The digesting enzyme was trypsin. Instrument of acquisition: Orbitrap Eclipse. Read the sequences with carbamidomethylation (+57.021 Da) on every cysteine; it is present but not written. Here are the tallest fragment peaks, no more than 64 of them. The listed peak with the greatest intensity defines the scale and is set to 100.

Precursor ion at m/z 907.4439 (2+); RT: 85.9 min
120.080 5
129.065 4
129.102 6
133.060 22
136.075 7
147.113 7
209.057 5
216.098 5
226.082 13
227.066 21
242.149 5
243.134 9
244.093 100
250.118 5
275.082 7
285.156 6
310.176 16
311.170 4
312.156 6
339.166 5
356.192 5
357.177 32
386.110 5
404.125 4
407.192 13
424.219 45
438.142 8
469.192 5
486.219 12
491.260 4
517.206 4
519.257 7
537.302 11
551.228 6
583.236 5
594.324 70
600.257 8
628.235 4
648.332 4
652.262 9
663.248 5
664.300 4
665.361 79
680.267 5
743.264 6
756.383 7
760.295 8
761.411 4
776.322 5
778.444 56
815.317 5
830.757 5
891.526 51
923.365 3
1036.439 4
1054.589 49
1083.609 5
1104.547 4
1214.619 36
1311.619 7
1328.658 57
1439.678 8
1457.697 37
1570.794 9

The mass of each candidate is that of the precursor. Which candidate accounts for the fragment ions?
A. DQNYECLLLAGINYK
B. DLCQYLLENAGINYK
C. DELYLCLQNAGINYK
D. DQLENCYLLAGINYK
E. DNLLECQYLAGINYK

Select D (DQLENCYLLAGINYK).

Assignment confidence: firm
Annotated peaks:
129.065	internal AG
129.102	y1-18
136.075	immonium Y
147.113	y1
216.098	a2
226.082	b2-18
227.066	b2-17
242.149	internal QL
243.134	internal LE
244.093	b2
275.082	internal NC
285.156	internal GIN
310.176	y2
339.166	b3-18
356.192	internal AGIN
357.177	b3
386.110	internal ENC-18
404.125	internal ENC
407.192	y3-17
424.219	y3
438.142	internal NCY
469.192	b4-17
486.219	b4
517.206	internal LENC
537.302	y4
551.228	internal NCYL
583.236	b5-17
594.324	y5
600.257	b5
648.332	y6-17
665.361	y6
743.264	b6-17
760.295	b6
761.411	y7-17
778.444	y7
891.526	y8
1036.439	b8
1054.589	y9
1214.619	y10
1328.658	y11
1457.697	y12
1570.794	y13